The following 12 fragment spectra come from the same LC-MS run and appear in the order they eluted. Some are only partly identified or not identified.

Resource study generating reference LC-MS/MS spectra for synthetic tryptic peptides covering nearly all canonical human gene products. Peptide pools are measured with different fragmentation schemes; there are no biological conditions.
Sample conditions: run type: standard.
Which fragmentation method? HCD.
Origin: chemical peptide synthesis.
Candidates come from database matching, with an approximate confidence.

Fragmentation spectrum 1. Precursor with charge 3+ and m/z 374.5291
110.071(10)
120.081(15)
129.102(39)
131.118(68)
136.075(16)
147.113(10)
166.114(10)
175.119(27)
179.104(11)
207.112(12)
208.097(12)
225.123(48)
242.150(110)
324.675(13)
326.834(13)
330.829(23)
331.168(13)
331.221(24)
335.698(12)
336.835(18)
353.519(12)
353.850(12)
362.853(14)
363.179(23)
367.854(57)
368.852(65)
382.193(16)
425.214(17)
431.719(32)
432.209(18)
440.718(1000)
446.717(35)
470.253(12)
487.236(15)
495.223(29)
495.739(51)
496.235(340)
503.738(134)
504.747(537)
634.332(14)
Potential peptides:
1) LQMTTSERR	0.95
Formula: C44H80N16O16S; Theoretical neutral mass: 1120.5659 Da; Error: -0.4 ppm; Share of listed intensity explained: 77%; Bonds covered: 5 of 8
Interpreted peaks: {"y7++": 440.718, "y8++": 504.747, "y8-NH3++": 496.235, "b2": 242.150, "precursor-NH3+++": 368.852, "y8-H2O++": 495.739, "b2-NH3": 225.123, "y1": 175.119, "y2": 331.221, "y8+++": 336.835, "y7-NH3++": 432.209, "y5++": 324.675, "y2++": 166.114}

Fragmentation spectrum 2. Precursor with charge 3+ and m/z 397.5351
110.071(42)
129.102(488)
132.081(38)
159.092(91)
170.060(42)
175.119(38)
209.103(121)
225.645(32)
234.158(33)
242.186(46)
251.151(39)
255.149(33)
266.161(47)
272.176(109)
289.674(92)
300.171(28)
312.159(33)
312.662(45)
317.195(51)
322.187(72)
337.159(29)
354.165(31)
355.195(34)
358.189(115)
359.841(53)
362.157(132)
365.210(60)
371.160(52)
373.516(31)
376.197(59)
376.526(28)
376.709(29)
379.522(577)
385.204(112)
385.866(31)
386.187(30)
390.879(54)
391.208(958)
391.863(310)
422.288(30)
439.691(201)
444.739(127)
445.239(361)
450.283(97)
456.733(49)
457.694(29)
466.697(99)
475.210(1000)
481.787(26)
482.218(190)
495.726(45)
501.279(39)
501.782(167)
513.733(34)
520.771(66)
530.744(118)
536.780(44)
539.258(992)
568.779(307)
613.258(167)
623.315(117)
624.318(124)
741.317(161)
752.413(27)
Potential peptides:
1) LKAHQMC[Carbamidomethyl]FR	0.99
Formula: C51H83N17O12S2; Theoretical neutral mass: 1189.5849 Da; Error: -1.2 ppm; Share of listed intensity explained: 45%; Bonds covered: 8 of 8
Interpreted peaks: {"y7++": 475.210, "y8++": 539.258, "precursor-NH3+++": 391.863, "y6++": 439.691, "y3": 482.218, "y4": 613.258, "y5": 741.317, "int AH": 209.103, "y8-NH3++": 530.744, "y7-NH3++": 466.697, "b4": 450.283, "b5++": 289.674, "y2": 322.187, "y8+++": 359.841, "y5++": 371.160, "b2": 242.186, "imm H": 110.071, "y1": 175.119, "b6++": 355.195, "b4++": 225.645, "a4": 422.288}

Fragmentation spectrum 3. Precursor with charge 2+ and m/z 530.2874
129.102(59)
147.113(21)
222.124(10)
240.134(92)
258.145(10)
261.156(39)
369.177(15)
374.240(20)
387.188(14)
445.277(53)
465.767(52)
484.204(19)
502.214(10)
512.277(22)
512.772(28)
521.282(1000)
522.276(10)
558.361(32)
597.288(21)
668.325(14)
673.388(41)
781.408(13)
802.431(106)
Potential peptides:
1) EKEDIALNK	0.99
Formula: C45H78N12O17; Theoretical neutral mass: 1058.5608 Da; Error: -0.5 ppm; Share of listed intensity explained: 96%; Bonds covered: 8 of 8
Interpreted peaks: {"precursor-H2O++": 521.282, "y7": 802.431, "b2-H2O": 240.134, "y1-H2O": 129.102, "y4": 445.277, "y8++": 465.767, "y6": 673.388, "y2": 261.156, "y5": 558.361, "y1": 147.113, "b5-H2O": 597.288, "y3": 374.240, "b4-H2O": 484.204, "b3-H2O": 369.177, "b3": 387.188, "b6-H2O": 668.325, "b7-H2O": 781.408, "b4": 502.214, "b2": 258.145}

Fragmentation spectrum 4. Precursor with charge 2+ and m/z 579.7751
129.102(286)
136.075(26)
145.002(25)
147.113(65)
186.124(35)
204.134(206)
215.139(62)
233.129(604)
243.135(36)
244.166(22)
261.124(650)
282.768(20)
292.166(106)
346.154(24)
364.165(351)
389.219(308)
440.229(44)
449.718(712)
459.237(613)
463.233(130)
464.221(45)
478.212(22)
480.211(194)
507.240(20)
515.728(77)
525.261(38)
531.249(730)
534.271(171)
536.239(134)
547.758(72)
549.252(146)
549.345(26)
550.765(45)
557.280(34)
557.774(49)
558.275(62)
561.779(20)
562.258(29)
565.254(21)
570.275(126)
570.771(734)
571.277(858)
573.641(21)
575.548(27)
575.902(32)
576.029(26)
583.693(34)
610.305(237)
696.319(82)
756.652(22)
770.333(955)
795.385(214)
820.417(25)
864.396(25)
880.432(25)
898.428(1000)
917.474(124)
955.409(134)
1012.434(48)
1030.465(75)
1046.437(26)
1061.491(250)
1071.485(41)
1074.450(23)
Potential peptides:
1) PYKC[Carbamidomethyl]FVC[Carbamidomethyl]GK	0.99
Formula: C52H79N13O13S2; Theoretical neutral mass: 1157.5362 Da; Error: -0.5 ppm; Share of listed intensity explained: 78%; Bonds covered: 8 of 8
Interpreted peaks: {"y7": 898.428, "y6": 770.333, "precursor-H2O++ isotope": 571.277, "precursor-H2O++": 570.771, "y8++": 531.249, "y7++": 449.718, "b2": 261.124, "a2": 233.129, "y3": 364.165, "b3": 389.219, "y1-H2O": 129.102, "y8": 1061.491, "y5": 610.305, "b6": 795.385, "y2": 204.134, "b4": 549.252, "b7": 955.409, "y4": 463.233, "int YK": 292.166, "b5": 696.319, "y1": 147.113, "b8": 1012.434, "y2-H2O": 186.124, "imm Y": 136.075, "y3-H2O": 346.154, "b7++": 478.212}

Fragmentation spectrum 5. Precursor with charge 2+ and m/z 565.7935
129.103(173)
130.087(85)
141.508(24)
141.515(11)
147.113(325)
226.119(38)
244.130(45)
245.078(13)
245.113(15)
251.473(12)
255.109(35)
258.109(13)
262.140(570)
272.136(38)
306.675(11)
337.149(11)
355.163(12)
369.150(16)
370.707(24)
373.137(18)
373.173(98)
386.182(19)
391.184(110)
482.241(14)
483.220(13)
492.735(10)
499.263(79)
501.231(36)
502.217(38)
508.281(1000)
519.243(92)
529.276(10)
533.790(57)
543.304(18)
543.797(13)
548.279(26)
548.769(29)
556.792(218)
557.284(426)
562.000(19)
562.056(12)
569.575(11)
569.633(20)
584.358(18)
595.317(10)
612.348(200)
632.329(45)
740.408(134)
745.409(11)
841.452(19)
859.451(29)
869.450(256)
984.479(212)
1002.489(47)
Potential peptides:
1) DRNLLQEDK	0.99
Formula: C46H79N15O18; Theoretical neutral mass: 1129.5728 Da; Error: -0.3 ppm; Share of listed intensity explained: 91%; Bonds covered: 8 of 8
Interpreted peaks: {"y8++": 508.281, "y2": 262.140, "precursor-NH3++": 557.284, "y1": 147.113, "b7": 869.450, "precursor-H2O++": 556.792, "b8": 984.479, "b5": 612.348, "y1-H2O": 129.103, "b6": 740.408, "y3": 391.184, "y3-H2O": 373.173, "y4": 519.243, "y1-NH3": 130.087, "b4": 499.263, "y5": 632.329, "y2-H2O": 244.130, "b2": 272.136, "y4-NH3": 502.217, "y4-H2O": 501.231, "b2-NH3": 255.109, "y7": 859.451, "b6++": 370.707, "b3": 386.182, "y7-H2O": 841.452, "int QED": 373.137, "b3-NH3": 369.150, "y2-NH3": 245.113, "b4-NH3": 482.241, "int ED": 245.078, "int QE": 258.109, "y6": 745.409, "b5++": 306.675, "b5-NH3": 595.317}

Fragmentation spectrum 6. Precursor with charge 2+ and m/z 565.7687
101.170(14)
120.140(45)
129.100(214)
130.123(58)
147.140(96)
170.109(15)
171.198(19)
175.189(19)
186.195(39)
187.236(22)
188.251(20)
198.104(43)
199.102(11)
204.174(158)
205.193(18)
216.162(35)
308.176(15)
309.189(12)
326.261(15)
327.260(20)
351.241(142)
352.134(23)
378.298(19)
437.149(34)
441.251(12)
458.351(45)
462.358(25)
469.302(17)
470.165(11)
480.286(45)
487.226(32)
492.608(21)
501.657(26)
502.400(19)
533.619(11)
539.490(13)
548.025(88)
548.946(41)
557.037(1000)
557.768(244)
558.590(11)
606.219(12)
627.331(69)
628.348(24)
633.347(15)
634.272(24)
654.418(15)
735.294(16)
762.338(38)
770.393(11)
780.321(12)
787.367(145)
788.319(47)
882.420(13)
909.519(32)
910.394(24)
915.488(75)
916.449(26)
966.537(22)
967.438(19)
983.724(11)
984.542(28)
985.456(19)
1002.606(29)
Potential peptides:
1) QSKC[Carbamidomethyl]FEFGK	0.60
2) another sequence or form	0.40
Interpreted peaks: {"b6-H2O": 762.338, "b5-NH3": 634.272, "b7-NH3": 910.394, "y8-NH3": 985.456, "b6": 780.321}

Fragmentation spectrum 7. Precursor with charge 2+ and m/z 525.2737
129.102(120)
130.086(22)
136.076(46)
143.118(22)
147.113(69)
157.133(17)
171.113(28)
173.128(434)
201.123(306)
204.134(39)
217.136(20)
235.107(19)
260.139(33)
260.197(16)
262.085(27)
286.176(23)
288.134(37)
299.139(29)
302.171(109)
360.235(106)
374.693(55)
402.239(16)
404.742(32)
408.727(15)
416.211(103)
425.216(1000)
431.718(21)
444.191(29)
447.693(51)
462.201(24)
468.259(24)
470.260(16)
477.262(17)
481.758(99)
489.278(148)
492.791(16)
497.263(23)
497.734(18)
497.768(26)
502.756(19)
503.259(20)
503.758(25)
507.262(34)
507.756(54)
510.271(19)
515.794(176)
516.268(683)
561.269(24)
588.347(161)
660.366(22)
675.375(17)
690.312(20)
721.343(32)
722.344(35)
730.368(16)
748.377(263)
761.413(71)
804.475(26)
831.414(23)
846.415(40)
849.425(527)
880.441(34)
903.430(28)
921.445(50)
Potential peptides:
1) SLTC[Carbamidomethyl]VERGK	0.99
Formula: C42H76N14O15S; Theoretical neutral mass: 1048.5335 Da; Error: -0.6 ppm; Share of listed intensity explained: 79%; Bonds covered: 8 of 8
Interpreted peaks: {"y7++": 425.216, "precursor-H2O++": 516.268, "y7": 849.425, "a2": 173.128, "b2": 201.123, "y6": 748.377, "y5": 588.347, "y4": 489.278, "y1-H2O": 129.102, "b3": 302.171, "y3": 360.235, "y7-H2O++": 416.211, "y8++": 481.758, "y1": 147.113, "y6++": 374.693, "b7": 846.415, "y2": 204.134, "b4-H2O": 444.191, "b8": 903.430, "int TC[Carbamidomethyl]": 262.085, "b4": 462.201, "b5": 561.269, "y7-H2O": 831.414, "y1-NH3": 130.086, "b6": 690.312, "y6-H2O": 730.368}

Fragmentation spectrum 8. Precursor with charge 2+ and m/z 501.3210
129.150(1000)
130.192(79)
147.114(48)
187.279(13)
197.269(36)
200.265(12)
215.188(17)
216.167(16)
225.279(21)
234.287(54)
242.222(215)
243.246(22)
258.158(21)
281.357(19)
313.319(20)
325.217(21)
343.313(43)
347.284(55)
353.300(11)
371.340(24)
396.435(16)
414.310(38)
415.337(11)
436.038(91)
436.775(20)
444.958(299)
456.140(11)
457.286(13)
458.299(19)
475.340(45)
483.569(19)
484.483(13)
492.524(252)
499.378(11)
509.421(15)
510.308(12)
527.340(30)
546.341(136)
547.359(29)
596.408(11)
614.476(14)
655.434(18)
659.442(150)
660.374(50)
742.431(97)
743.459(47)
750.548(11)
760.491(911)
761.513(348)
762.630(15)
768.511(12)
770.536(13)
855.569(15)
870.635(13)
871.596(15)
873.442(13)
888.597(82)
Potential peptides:
1) IKTLAQLSK	0.90
Formula: C45H84N12O13; Theoretical neutral mass: 1000.6281 Da; Error: -0.6 ppm; Share of listed intensity explained: 3%; Bonds covered: 2 of 8
Interpreted peaks: {"y7-H2O": 742.431, "y1": 147.114, "b7": 768.511}

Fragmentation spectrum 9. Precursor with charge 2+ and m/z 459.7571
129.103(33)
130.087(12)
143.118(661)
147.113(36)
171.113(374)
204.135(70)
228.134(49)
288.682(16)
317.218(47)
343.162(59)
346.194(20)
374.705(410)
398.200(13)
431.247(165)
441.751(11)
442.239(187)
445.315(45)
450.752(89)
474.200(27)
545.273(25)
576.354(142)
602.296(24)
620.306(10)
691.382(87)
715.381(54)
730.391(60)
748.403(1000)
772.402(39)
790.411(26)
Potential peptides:
1) GLGDMKLGK	0.99
Formula: C39H71N11O12S; Theoretical neutral mass: 917.5004 Da; Error: -0.9 ppm; Share of listed intensity explained: 93%; Bonds covered: 8 of 8
Interpreted peaks: {"y7": 748.403, "a2": 143.118, "y7++": 374.705, "b2": 171.113, "y8++": 431.247, "y5": 576.354, "precursor-H2O++": 450.752, "y6": 691.382, "y2": 204.135, "y7-H2O": 730.391, "b4": 343.162, "b7": 715.381, "b3": 228.134, "y3": 317.218, "y4": 445.315, "b8": 772.402, "y1": 147.113, "y1-H2O": 129.103, "b5": 474.200, "b6": 602.296, "y6++": 346.194, "y5++": 288.682, "y1-NH3": 130.087}

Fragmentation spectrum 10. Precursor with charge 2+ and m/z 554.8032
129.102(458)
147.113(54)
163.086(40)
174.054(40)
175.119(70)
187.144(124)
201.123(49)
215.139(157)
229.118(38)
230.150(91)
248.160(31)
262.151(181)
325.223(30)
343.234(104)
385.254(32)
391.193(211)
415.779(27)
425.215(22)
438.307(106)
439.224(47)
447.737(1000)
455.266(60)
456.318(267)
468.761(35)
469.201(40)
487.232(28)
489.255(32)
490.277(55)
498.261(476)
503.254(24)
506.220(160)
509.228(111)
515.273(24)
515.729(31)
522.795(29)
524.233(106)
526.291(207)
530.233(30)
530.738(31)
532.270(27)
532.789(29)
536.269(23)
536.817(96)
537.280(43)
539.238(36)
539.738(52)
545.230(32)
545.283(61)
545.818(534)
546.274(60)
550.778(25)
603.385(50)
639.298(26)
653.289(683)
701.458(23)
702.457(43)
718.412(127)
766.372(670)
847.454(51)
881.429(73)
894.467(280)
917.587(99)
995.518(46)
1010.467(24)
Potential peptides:
1) LTKLFDESR	0.99
Formula: C49H81N13O16; Theoretical neutral mass: 1107.5924 Da; Error: -0.5 ppm; Share of listed intensity explained: 63%; Bonds covered: 8 of 8
Interpreted peaks: {"y7++": 447.737, "y5": 653.289, "y6": 766.372, "y8++": 498.261, "y7": 894.467, "b4": 456.318, "y3": 391.193, "y2": 262.151, "y4": 506.220, "b2": 215.139, "b6": 718.412, "a2": 187.144, "b4-H2O": 438.307, "b3": 343.234, "int TK": 230.150, "y1": 175.119, "b7": 847.454, "b5": 603.385, "y7-NH3++": 439.224, "y8": 995.518, "y8-H2O++": 489.255, "b3-H2O": 325.223}

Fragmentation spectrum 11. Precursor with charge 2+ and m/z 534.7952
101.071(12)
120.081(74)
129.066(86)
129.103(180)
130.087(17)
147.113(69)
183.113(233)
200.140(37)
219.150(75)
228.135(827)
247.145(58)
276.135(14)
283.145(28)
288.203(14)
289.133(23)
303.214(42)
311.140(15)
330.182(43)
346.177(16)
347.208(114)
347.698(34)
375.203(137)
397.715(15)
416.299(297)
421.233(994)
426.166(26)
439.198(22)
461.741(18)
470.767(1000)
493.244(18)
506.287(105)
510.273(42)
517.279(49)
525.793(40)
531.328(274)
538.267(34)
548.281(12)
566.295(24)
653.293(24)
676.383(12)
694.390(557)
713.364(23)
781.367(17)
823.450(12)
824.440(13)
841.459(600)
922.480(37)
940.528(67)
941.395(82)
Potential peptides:
1) GAVFYDLRK	0.99
Formula: C50H77N13O13; Theoretical neutral mass: 1067.5764 Da; Error: -0.5 ppm; Share of listed intensity explained: 91%; Bonds covered: 8 of 8
Interpreted peaks: {"y7++": 470.767, "y6++": 421.233, "b3": 228.135, "y6": 841.459, "y5": 694.390, "y3": 416.299, "y4": 531.328, "y1-H2O": 129.103, "b4": 375.203, "a4": 347.208, "y8++": 506.287, "b2": 129.066, "int VF-CO": 219.150, "imm F": 120.081, "y1": 147.113, "y7": 940.528, "int VF": 247.145, "a5": 510.273, "y2": 303.214, "precursor-H2O++": 525.793, "b8": 922.480, "a3": 200.140, "b5": 538.267, "y5++": 347.698, "int FY-CO": 283.145, "int FYD": 426.166, "b6": 653.293, "b8++": 461.741, "y1-NH3": 130.087, "int FY": 311.140, "y6-NH3": 824.440, "int YDLR": 548.281, "y5-H2O": 676.383, "y6-H2O": 823.450, "a2": 101.071}

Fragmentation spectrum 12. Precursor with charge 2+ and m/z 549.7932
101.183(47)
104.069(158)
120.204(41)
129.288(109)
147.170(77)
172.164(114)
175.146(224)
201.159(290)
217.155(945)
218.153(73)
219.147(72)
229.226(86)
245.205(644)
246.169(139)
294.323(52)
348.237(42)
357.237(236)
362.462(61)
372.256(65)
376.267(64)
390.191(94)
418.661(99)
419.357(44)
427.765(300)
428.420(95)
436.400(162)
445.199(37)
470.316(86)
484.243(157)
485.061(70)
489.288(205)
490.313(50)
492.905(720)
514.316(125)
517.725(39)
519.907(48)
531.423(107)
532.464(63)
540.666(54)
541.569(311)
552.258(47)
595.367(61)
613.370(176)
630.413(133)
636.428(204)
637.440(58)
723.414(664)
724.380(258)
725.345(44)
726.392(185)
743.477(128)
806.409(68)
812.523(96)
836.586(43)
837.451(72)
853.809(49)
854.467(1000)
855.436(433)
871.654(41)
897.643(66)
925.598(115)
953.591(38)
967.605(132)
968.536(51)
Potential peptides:
1) MLMSFVSRK	0.90
Formula: C48H83N13O12S2; Theoretical neutral mass: 1097.5726 Da; Error: -0.6 ppm; Share of listed intensity explained: 16%; Bonds covered: 2 of 8
Interpreted peaks: {"y7": 854.467, "y6": 723.414, "b4-H2O": 445.199}